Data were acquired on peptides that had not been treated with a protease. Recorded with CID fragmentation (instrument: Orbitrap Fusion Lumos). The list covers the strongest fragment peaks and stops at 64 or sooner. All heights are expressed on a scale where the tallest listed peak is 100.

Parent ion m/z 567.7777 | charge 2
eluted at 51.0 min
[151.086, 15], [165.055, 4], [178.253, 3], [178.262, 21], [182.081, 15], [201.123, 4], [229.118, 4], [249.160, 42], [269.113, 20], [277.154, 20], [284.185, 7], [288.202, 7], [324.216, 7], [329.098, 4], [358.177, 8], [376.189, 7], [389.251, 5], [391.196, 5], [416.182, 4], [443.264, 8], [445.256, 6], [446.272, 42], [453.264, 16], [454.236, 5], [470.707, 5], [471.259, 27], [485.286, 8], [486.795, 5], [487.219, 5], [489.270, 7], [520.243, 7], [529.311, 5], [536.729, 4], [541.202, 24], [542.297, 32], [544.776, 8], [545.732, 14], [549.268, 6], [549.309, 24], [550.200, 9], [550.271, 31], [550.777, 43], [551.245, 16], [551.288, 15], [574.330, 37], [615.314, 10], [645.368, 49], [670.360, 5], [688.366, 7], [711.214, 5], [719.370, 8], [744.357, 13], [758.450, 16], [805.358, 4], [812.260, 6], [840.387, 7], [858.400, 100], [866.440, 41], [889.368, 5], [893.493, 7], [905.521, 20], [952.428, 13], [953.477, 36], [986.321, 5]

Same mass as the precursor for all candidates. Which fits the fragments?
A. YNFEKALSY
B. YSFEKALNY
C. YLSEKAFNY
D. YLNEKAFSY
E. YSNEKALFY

YLNEKAFSY, listed as D. b and y ions with a match: 4 for A, 2 for B, 4 for C, 13 for D and 2 for E.

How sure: 99%
Annotated peaks:
  182.081 y(1)
  269.113 y(2)
  416.182 y(3)
  487.219 y(4)
  615.314 y(5)
  744.357 y(6)
  858.400 y(7)
  277.154 b(2)
  391.196 b(3)
  520.243 b(4)
  719.370 b(6)
  866.440 b(7)
  953.477 b(8)
  840.387 y(7)-18
  249.160 a(2)